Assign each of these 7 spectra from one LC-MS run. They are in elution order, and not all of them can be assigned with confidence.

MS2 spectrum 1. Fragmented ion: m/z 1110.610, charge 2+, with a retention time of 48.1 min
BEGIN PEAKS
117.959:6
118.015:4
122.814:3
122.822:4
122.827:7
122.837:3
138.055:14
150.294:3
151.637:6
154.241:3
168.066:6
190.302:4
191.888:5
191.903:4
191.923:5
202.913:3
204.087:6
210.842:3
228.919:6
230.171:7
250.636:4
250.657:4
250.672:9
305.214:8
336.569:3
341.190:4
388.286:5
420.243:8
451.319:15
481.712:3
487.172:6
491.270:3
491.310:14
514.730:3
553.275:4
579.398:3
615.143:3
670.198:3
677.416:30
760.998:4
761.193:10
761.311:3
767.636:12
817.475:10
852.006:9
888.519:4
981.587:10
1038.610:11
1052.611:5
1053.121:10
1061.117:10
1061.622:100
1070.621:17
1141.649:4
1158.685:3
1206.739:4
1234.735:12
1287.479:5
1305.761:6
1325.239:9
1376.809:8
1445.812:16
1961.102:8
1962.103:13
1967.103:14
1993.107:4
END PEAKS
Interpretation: (tmtpro)-DEK(tmtpro)GPVAAS(ph)PQ(deam)K(tmtpro) (fairly confident)
Modifications: a TMTpro tag on the N-terminus, a TMTpro tag on K3, phosphorylation on S9, deamidation on Q11 and a TMTpro tag on K12 | Calculated monoisotopic mass: 2219.2021 Da | Intensity explained: 46% | Neutral mass: 2219.205 Da
Fragment matches: 305.214 [tag ion] | 420.243 [b1] | 451.319 [y1] | 677.416 [y3] | 817.475 [y5-H3PO4] | 852.006 [y11-H3PO4++] | 888.519 [y6-H3PO4] | 981.587 [b3] | 1038.610 [b4] | 1061.622 [parent-H3PO4++] | 1141.649 [y9-H3PO4] | 1206.739 [a6] | 1234.735 [b6] | 1305.761 [b7] | 1376.809 [b8] | 1445.812 [b9-H3PO4]

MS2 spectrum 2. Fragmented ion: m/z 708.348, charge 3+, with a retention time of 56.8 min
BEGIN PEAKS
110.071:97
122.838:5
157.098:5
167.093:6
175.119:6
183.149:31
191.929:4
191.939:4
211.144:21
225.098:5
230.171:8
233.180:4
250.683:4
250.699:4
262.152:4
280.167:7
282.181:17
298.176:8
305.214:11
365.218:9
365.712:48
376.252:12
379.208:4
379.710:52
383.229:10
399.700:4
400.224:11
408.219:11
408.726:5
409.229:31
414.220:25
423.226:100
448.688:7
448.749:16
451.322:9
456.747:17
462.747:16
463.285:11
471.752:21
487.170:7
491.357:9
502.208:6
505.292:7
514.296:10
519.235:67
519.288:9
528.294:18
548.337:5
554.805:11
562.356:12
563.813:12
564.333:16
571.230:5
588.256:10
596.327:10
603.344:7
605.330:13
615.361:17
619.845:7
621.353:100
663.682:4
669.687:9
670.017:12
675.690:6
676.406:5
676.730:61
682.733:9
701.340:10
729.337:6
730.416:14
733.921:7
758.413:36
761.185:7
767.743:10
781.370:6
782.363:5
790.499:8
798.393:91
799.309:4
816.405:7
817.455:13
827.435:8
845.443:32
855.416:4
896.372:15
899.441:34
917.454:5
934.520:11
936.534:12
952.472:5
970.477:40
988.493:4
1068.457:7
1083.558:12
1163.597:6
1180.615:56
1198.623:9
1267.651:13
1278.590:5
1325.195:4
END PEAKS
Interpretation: (tmtpro)-ASTGGHQSSC(cam)SFC(cam)K(tmtpro) selected as M+1 (fairly confident) or (tmtpro)-ASTGGHQ(deam)SSC(cam)SFC(cam)K(tmtpro) (doubtful)
The 1 Da shift has two readings: isotope or deamidation.
Modifications: a TMTpro tag on the N-terminus, carbamidomethylation on C10, carbamidomethylation on C13 and a TMTpro tag on K14 | Calculated monoisotopic mass: 2121.0229 Da | Intensity explained: 32% | Neutral mass: 2122.022 Da (M+1 peak)
Fragment matches for the first candidate: 110.071 [H immonium] | 305.214 [tag ion] | 376.252 [b1] | 379.710 [y3++] | 408.219 [b6++] | 414.220 [y4-H2O++] | 423.226 [y4++] | 451.322 [y1] | 463.285 [b2] | 564.333 [b3] | 603.344 [b4-H2O] | 621.353 [b4] | 758.413 [y3] | 827.435 [y4-H2O] | 845.443 [y4]

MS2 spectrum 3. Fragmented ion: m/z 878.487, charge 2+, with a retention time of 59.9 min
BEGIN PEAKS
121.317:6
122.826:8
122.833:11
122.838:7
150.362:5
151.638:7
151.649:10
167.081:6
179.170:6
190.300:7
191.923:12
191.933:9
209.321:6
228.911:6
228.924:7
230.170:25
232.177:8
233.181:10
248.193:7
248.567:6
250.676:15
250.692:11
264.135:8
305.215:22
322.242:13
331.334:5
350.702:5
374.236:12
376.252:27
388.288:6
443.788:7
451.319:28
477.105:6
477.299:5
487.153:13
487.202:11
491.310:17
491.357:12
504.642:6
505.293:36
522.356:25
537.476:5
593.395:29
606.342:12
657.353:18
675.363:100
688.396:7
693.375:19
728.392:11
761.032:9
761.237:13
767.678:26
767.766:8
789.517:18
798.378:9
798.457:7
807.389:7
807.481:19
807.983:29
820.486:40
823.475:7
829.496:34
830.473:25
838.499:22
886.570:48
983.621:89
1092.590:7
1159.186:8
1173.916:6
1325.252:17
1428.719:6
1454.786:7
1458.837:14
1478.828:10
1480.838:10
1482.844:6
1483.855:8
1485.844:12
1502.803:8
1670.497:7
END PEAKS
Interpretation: (tmtpro)-AETS(ph)PPPVAAK(tmtpro) (confident)
Modifications: a TMTpro tag on the N-terminus, phosphorylation on S4 and a TMTpro tag on K11 | Calculated monoisotopic mass: 1754.9465 Da | Intensity explained: 40% | Neutral mass: 1754.959 Da
Fragment matches: 305.215 [tag ion] | 376.252 [b1] | 443.788 [y6++] | 451.319 [y1] | 477.299 [a2] | 505.293 [b2] | 522.356 [y2] | 593.395 [y3] | 606.342 [b3] | 675.363 [b4-H3PO4] | 789.517 [y5] | 829.496 [parent-H3PO4++] | 886.570 [y6] | 983.621 [y7]

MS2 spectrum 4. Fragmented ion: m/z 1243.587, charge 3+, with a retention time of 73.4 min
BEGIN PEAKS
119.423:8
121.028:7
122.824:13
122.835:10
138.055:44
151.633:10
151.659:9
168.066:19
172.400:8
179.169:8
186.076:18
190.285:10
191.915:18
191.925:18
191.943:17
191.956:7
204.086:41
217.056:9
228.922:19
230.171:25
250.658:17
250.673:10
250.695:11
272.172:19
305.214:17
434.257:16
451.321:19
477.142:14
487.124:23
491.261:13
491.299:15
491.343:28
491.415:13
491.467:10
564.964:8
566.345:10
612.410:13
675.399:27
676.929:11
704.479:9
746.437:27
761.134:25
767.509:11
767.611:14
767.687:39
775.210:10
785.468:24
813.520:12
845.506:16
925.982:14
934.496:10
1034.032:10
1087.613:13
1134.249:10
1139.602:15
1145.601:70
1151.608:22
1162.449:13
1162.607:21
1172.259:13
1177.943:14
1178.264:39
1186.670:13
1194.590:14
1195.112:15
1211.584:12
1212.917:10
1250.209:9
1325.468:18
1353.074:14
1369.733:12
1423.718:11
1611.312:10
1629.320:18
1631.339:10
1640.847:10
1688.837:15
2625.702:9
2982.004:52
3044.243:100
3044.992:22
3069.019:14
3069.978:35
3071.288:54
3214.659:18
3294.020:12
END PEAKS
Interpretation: (tmtpro)-EQLAVNQVNS(ph)ES(ph)DS(ph)DSEESK(tmtpro)K(tmtpro)PR (leaning) or (tmtpro)-EQLAVNQVNS(ph)ES(ph)DSDS(ph)EESK(tmtpro)K(tmtpro)PR (doubtful)
The doubt is over which residue is modified.
Neutral mass: 3727.739 Da
Fragment matches for the first candidate: 272.172 [y2] | 305.214 [tag ion] | 434.257 [b1] | 612.410 [y5++] | 675.399 [b3] | 676.929 [y6++] | 704.479 [y3] | 746.437 [b4] | 845.506 [b5] | 925.982 [y10++] | 934.496 [y11-H3PO4++] | 1087.613 [b7] | 1186.670 [b8] | 1369.733 [b10-H3PO4]

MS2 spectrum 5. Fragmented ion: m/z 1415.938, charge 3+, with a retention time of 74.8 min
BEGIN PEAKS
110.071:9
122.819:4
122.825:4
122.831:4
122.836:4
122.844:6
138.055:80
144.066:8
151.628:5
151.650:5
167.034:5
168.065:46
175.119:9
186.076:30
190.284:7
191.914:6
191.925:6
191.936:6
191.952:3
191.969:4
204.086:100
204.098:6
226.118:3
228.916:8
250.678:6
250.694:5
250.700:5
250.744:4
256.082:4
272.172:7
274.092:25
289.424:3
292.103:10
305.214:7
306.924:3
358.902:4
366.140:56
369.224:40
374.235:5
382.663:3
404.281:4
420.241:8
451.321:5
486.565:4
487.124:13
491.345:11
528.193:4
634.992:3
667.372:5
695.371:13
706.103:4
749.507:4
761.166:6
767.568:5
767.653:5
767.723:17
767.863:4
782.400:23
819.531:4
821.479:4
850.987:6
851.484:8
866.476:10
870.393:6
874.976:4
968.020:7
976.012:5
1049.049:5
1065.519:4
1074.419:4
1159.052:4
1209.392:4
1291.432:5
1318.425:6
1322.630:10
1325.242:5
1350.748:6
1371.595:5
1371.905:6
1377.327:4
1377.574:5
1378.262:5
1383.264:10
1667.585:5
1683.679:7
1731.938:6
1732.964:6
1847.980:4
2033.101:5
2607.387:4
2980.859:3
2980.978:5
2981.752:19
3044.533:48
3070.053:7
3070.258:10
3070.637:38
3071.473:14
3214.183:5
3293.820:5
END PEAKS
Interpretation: (tmtpro)-DFQSPGEQEPLSSEENYHSSC(cam)FSQSDSQC(cam)GS(ph)PPR selected as M+1 (leaning) or (tmtpro)-DFQSPGEQEPLSSEENYHSSC(cam)FSQSDS(ph)QC(cam)GSPPR selected as M+1 (doubtful)
The doubt is over which residue is modified.
Neutral mass: 4244.792 Da (M+1 peak)
Fragment matches for the first candidate: 110.071 [H immonium] | 175.119 [y1] | 272.172 [y2] | 305.214 [tag ion] | 369.224 [y3] | 420.241 [b1] | 667.372 [a3] | 695.371 [b3] | 782.400 [b4] | 870.393 [y8-H3PO4] | 1065.519 [b7] | 1322.630 [b9]

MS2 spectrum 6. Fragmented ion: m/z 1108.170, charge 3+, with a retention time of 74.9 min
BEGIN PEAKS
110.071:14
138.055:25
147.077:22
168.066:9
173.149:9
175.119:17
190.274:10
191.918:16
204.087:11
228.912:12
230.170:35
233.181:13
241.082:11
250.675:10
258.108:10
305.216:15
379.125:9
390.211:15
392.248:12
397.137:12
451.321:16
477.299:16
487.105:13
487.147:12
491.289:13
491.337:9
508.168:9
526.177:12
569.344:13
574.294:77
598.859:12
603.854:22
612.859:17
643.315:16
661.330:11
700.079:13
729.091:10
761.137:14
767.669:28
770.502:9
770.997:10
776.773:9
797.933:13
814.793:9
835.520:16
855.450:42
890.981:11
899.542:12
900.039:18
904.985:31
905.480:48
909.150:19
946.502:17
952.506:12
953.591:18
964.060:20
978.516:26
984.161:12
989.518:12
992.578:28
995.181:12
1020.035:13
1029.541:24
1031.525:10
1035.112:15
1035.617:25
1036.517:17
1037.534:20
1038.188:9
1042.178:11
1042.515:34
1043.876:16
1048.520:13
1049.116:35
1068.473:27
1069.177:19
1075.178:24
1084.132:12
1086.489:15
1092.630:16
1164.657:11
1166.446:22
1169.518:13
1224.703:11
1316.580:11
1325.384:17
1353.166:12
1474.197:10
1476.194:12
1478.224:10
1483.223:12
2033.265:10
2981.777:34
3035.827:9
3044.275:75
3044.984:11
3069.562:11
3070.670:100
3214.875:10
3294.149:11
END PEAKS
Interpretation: (tmtpro)-SK(tmtpro)EPSSPGTDDVFT(ph)PGSSDS(ph)PSSQR selected as M+2 (tentative) or (tmtpro)-SK(tmtpro)EPSSPGTDDVFT(ph)PGS(ph)SDSPSSQR selected as M+2 (doubtful) or (tmtpro)-SK(tmtpro)EPSSPGTDDVFT(ph)PGSS(ph)DSPSSQR selected as M+2 (doubtful)
The doubt is over which residue is modified.
Neutral mass: 3321.488 Da (M+2 peak)
Fragment matches for the first candidate: 175.119 [y1] | 305.216 [tag ion] | 390.211 [y3] | 392.248 [b1] | 477.299 [b3++] | 569.344 [b5++] | 574.294 [y5] | 603.854 [b6-H2O++] | 612.859 [b6++] | 643.315 [y6-H3PO4] | 797.933 [b10++] | 855.450 [b11++] | 904.985 [b12++] | 905.480 [b12++ M+1] | 953.591 [b3] | 978.516 [b13++] | 1020.035 [b14-H3PO4++] | 1086.489 [y11-H3PO4] | 1166.446 [y11-H2O] | 1224.703 [b6]

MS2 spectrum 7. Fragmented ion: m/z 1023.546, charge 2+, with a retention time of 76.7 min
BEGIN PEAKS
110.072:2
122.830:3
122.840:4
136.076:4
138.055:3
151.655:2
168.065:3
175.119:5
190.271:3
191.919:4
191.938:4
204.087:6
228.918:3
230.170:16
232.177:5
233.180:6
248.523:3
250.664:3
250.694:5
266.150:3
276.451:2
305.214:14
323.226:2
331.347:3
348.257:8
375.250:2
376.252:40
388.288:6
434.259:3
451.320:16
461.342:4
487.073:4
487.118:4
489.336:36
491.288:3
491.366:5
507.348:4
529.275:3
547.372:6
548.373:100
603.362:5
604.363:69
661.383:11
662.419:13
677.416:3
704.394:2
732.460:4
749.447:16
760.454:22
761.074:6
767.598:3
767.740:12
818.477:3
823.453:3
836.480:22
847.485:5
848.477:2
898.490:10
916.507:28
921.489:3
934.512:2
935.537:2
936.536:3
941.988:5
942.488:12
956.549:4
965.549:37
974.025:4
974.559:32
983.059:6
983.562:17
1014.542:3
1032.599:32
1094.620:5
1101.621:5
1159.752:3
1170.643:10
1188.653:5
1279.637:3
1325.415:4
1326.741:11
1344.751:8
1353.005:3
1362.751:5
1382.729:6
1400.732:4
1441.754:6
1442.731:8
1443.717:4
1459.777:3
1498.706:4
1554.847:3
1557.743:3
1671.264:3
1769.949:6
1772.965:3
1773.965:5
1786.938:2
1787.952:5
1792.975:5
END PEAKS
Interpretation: (tmtpro)-ALN(deam)GVS(ph)SPVSSNPK(tmtpro) (fairly confident)
Modifications: a TMTpro tag on the N-terminus, deamidation on N3, phosphorylation on S6 and a TMTpro tag on K14 | Calculated monoisotopic mass: 2045.0691 Da | Intensity explained: 59% | Neutral mass: 2045.077 Da
Fragment matches: 305.214 [tag ion] | 348.257 [a1] | 376.252 [b1] | 451.320 [y1] | 461.342 [a2] | 489.336 [b2] | 548.373 [y2] | 604.363 [b3] | 661.383 [b4] | 662.419 [y3] | 732.460 [a5] | 749.447 [y4] | 760.454 [b5] | 818.477 [y5-H2O] | 836.480 [y5] | 916.507 [b7-H3PO4] | 935.537 [y6] | 936.536 [y6 M+1] | 974.559 [parent-H3PO4++] | 1014.542 [parent-H2O++] | 1032.599 [y7] | 1101.621 [y8-H2O] | 1188.653 [y9-H3PO4] | 1279.637 [b10-H2O] | 1344.751 [y11-H3PO4] | 1400.732 [b12-H3PO4] | 1442.731 [y11] | 1459.777 [y12-H3PO4] | 1498.706 [b12] | 1557.743 [y12]

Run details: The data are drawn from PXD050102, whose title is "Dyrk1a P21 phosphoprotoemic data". Organism: Mus musculus. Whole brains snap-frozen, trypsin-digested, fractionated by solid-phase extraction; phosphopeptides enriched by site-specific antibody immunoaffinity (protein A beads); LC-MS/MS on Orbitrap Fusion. Enzyme: trypsin. The instrument in this experiment was Orbitrap Fusion; ions were fragmented by HCD.